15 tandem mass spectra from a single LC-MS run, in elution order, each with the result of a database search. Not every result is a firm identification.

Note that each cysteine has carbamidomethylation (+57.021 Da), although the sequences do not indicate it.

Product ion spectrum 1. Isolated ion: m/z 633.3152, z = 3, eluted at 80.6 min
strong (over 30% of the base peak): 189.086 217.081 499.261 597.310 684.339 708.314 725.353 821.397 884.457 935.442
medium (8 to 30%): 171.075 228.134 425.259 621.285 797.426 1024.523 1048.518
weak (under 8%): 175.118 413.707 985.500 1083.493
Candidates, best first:
* RLGGDPETSTSISGDLHR	85%
* RLGGDPETSTSLSGDLHR	15%
The sequence fits with Ile and with Leu.
Cleavages seen: 10 of 17; Source protein: DUF2383 domain-containing protein (PP_0797, Q88PQ1)
Ion assignments under the best match: int(TS-H2O) at 171.075 | y1 at 175.118 | int(TS) at 189.086 | int(LGG) at 228.134 | b8(2+) at 413.707 | y3 at 425.259 | b5 at 499.261 | y5 at 597.310 | y6 at 684.339 | b7 at 725.353 | y7 at 797.426 | y8 at 884.457 | y9 at 985.500 | b11-H2O at 1083.493
Likely also present: SELNLSTDETR (2+, m/z 632.80): b2 at 217.081 | y5 at 621.285 | y6 at 708.314 | y7 at 821.397 | y8 at 935.442 | y9 at 1048.518

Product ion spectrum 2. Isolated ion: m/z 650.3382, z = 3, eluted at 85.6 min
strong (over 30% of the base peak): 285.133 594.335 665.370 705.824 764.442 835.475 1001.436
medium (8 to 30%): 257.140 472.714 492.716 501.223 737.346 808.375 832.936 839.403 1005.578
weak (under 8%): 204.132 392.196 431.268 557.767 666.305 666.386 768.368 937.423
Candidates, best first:
* HFVSSSGGNAGLAVAYAGRK	90%
Cleavages seen: 8 of 19; Source protein: L-serine ammonia-lyase (PP_2930, Q88IR9)
Ion assignments: a2 at 257.140 | b2 at 285.133 | y4 at 431.268 | b10(2+) at 472.714 | b11-NH3(2+) at 492.716 | b11(2+) at 501.223 | b12(2+) at 557.767 | y5 at 594.335 | y6 at 665.370 | y7 at 764.442 | y18(2+) at 832.936 | y8 at 835.475 | b11 at 1001.436 | y10 at 1005.578

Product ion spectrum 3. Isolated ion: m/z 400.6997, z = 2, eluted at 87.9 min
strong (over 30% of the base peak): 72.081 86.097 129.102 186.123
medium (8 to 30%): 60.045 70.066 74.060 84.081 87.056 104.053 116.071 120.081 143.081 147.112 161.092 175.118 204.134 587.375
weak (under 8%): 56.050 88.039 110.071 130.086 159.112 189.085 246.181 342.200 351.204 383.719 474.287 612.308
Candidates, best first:
* STNFFGK	99%
Cleavages seen: 4 of 6; Source protein: Protein tas (tas, Q88N98)
Ion assignments: a1 at 60.045 | imm T at 74.060 | imm K-NH3 at 84.081 | imm N at 87.056 | imm F at 120.081 | y1-H2O at 129.102 | y1-NH3 at 130.086 | y1 at 147.112 | a2 at 161.092 | y2-H2O at 186.123 | b2 at 189.085 | y2 at 204.134 | y3 at 351.204 | y5 at 612.308

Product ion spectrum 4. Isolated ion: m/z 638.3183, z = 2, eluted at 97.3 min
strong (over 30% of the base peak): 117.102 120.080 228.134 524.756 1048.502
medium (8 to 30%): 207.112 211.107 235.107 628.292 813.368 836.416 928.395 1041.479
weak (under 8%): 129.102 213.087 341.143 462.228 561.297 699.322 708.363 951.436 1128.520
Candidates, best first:
* VQPDQFVTGER	99%
Cleavages seen: 6 of 10; Source protein: Ribosomal RNA large subunit methyltransferase K/L (rlmL, Q88L39)
Ion assignments: imm F at 120.080 | b2-NH3 at 211.107 | int(PD) at 213.087 | b2 at 228.134 | int(QPD) at 341.143 | y4 at 462.228 | y9(2+) at 524.756 | y5 at 561.297 | y6 at 708.363 | y7 at 836.416 | y8 at 951.436 | y9 at 1048.502

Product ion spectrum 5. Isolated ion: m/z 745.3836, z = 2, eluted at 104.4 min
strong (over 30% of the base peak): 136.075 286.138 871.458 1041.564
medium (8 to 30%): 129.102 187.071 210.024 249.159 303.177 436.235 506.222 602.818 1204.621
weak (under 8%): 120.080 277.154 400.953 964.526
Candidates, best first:
* DAVYGLPEVNREK	90%
Cleavages seen: 5 of 12; Source protein: N-acetyl-gamma-glutamyl-phosphate reductase 1 (argC1, Q88QQ6)
Ion assignments: y1-H2O at 129.102 | imm Y at 136.075 | b2 at 187.071 | b3 at 286.138 | y7(2+) at 436.235 | b5 at 506.222 | y10(2+) at 602.818 | y7 at 871.458 | y9 at 1041.564 | y10 at 1204.621

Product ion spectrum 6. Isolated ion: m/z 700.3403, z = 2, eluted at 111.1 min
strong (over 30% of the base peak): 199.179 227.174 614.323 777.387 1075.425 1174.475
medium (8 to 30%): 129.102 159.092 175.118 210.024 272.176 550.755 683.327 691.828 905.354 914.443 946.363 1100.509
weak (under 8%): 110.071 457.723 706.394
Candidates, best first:
* WLDAHYPNVER	99%
Cleavages seen: 5 of 10; Source protein: Bifunctional chorismate mutase/prephenate dehydratase (pheA, Q88M06)
Ion assignments: imm H at 110.071 | imm W at 159.092 | y1 at 175.118 | a2 at 272.176 | y7(2+) at 457.723 | y9(2+) at 550.755 | y5 at 614.323 | precursor-NH3(2+) at 691.828 | y6 at 777.387 | y7 at 914.443 | y9 at 1100.509

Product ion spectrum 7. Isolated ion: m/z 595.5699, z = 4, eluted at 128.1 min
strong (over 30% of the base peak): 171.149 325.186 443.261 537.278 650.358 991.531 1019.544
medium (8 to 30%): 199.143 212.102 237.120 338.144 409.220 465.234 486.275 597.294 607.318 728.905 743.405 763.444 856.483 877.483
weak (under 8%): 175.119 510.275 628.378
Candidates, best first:
* EAHVGLTGGTPNLIYIDGKPAQK	90%
Cleavages seen: 8 of 22; Source protein: 4-hydroxy-3-methylbut-2-en-1-yl diphosphate synthase (flavodoxin) (ispG, Q88PJ7)
Ion assignments: int(PNL) at 325.186 | b3 at 338.144 | y4 at 443.261 | y13(3+) at 486.275 | y9(2+) at 510.275 | b6 at 607.318 | y6 at 628.378 | y13(2+) at 728.905 | y7 at 743.405 | y8 at 856.483 | y9 at 1019.544

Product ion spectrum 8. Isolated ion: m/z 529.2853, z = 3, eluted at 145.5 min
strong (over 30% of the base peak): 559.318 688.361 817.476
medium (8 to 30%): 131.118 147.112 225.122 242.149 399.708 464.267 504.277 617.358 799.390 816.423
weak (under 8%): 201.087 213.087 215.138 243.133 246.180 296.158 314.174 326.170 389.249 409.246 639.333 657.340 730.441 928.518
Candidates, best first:
* EALLETLQEGQQVK	99%
Cleavages seen: 8 of 13; Source protein: 30S ribosomal protein S1 (rpsA, Q88M03)
Ion assignments: y1 at 147.112 | b2 at 201.087 | int(TL) at 215.138 | int(LE-H2O) at 225.122 | int(LE) at 243.133 | y2 at 246.180 | b3-H2O at 296.158 | b3 at 314.174 | y7-H2O(2+) at 399.708 | b4-H2O at 409.246 | y5 at 559.318 | b6-H2O at 639.333 | b6 at 657.340 | y6 at 688.361 | y7-NH3 at 799.390 | y7 at 816.423
Likely also present: IQSLIDTLR (2+, m/z 529.81): b2 at 242.149 | y3 at 389.249 | y4 at 504.277 | y5 at 617.358 | y6 at 730.441 | y7 at 817.476

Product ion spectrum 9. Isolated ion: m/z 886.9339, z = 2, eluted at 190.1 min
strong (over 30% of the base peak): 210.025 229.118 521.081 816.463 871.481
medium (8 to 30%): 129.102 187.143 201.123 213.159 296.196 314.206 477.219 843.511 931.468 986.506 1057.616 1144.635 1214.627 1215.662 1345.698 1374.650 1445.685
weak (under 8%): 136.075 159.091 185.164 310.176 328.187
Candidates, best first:
* EVVACDLDPLALAACR	75%
* EVVACDLDPLAIAACR	10%
The sequence fits with Ile and with Leu.
Ion assignments under the best match: a2 at 201.123 | b2 at 229.118 | b3-H2O at 310.176 | b3 at 328.187 | y4 at 477.219 | y8 at 871.481 | y9 at 986.506 | y11 at 1214.627 | y12 at 1374.650 | y13 at 1445.685

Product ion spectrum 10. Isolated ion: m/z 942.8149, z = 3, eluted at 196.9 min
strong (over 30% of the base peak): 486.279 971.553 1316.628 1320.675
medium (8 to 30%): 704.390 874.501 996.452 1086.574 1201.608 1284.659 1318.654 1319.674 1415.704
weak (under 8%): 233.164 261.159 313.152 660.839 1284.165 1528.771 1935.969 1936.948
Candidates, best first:
* TGTPNTAEGDKILIVDDDPGLSSLLER	90%
Cleavages seen: 9 of 26; Source protein: DNA-binding dual transcriptional regulator OmpR (ompR, Q88R87)
Ion assignments: int(TPN) at 313.152 | y9(2+) at 486.279 | y6 at 704.390 | y8 at 874.501 | y9 at 971.553 | y10 at 1086.574 | y11 at 1201.608 | y24(2+) at 1284.165 | y12 at 1316.628 | y13 at 1415.704 | y14 at 1528.771

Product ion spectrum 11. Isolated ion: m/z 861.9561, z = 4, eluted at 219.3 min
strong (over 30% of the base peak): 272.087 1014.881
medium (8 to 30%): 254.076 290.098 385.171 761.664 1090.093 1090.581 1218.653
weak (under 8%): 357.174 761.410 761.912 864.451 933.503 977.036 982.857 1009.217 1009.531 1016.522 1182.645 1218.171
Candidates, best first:
* DSSIPFSYLAGKPEPVGYSHDIQLAVVDALKK	60%
Ion assignments: b3-H2O at 272.087 | b3 at 290.098 | int(DIQ) at 357.174 | b4-H2O at 385.171 | b17-H2O(2+) at 864.451 | y26(3+) at 933.503 | y18(2+) at 977.036 | y28(3+) at 1014.881 | y20(2+) at 1090.093 | y22(2+) at 1182.645 | y23(2+) at 1218.171

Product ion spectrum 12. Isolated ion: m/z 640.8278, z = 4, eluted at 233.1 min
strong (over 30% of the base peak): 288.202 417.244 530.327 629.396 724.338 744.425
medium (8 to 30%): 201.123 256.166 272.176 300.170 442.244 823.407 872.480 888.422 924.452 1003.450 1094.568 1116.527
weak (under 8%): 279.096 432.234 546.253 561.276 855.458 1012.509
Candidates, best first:
* AALWLDGREPGLYDMQDVLELR	90%
Cleavages seen: 9 of 21; Source protein: 4-hydroxy-tetrahydrodipicolinate reductase (dapB, Q88DU4)
Ion assignments: b3 at 256.166 | int(LW-CO) at 272.176 | int(YD) at 279.096 | y2 at 288.202 | int(LW) at 300.170 | y3 at 417.244 | b4 at 442.244 | y4 at 530.327 | int(PGLYD) at 546.253 | y5 at 629.396 | y6 at 744.425 | y7-NH3 at 855.458 | y7 at 872.480 | b9 at 1012.509
Likely also present: SLNLSNTVAVTVYEAWR (3+, m/z 641.67): b2 at 201.123 | y3 at 432.234 | y4 at 561.276 | y5 at 724.338 | y6 at 823.407 | y7 at 924.452

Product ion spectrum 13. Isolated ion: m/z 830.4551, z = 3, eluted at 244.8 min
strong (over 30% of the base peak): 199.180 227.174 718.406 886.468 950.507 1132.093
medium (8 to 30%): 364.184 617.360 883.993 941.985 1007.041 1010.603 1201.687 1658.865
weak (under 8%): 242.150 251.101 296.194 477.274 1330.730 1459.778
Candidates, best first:
* ILSYLQIAQEEGAELLTGGKVEK	90%
Cleavages seen: 9 of 22; Source protein: Aldehyde dehydrogenase (aldB-I, Q88QE9)
Ion assignments: a2 at 199.180 | b2 at 227.174 | int(LQ) at 242.150 | int(SY) at 251.101 | b3-H2O at 296.194 | int(LSY) at 364.184 | b4 at 477.274 | y6 at 617.360 | b6 at 718.406 | y17(2+) at 886.468 | y18-NH3(2+) at 941.985 | y18(2+) at 950.507 | y19(2+) at 1007.041 | y21(2+) at 1132.093 | y12 at 1201.687 | y13 at 1330.730 | y14 at 1459.778 | b15 at 1658.865

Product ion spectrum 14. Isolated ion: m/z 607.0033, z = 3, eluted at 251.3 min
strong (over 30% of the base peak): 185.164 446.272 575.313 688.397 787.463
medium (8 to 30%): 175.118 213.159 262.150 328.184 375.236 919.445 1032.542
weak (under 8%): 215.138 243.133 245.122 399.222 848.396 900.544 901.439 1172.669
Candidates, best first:
* VLDAFTGSGALVLEALSR	99%
Cleavages seen: 12 of 17; Source protein: Ribosomal RNA small subunit methyltransferase D (PP_5114, Q88CR6)
Ion assignments: y1 at 175.118 | a2 at 185.164 | b2 at 213.159 | int(LE-CO) at 215.138 | int(LE) at 243.133 | y2-NH3 at 245.122 | y2 at 262.150 | b3 at 328.184 | y3 at 375.236 | b4 at 399.222 | y4 at 446.272 | y5 at 575.313 | y6 at 688.397 | y7 at 787.463 | y8 at 900.544 | b10-H2O at 901.439 | b10 at 919.445 | b11 at 1032.542 | y12 at 1172.669

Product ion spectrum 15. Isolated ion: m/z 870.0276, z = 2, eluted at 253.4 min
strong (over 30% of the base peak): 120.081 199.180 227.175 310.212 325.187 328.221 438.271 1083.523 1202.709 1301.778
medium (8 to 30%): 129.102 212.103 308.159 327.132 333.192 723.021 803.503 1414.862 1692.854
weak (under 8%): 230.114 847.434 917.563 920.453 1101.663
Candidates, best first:
* NPILVTALNPIIGYLK	90%
Cleavages seen: 6 of 15; Source protein: Fumarate hydratase class II (fumC-I, Q88PA6)
Ion assignments: y1-H2O at 129.102 | int(IL-CO) at 199.180 | b2 at 212.103 | int(IL) at 227.175 | b3-NH3 at 308.159 | b3 at 325.187 | b4 at 438.271 | y7 at 803.503 | y10 at 1101.663 | y11 at 1202.709 | y12 at 1301.778 | y13 at 1414.862

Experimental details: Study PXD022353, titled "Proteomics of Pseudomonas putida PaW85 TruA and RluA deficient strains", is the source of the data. Material from Pseudomonas putida KT2440 was analysed. Sample conditions: strain: PaW85 (KT2440 isogenic); material: whole cells; genotype: rluA deletion; medium: M9 glucose + casamino acids; time: mid-log phase. Digestion was done with trypsin. Instrument used: LTQ Orbitrap XL.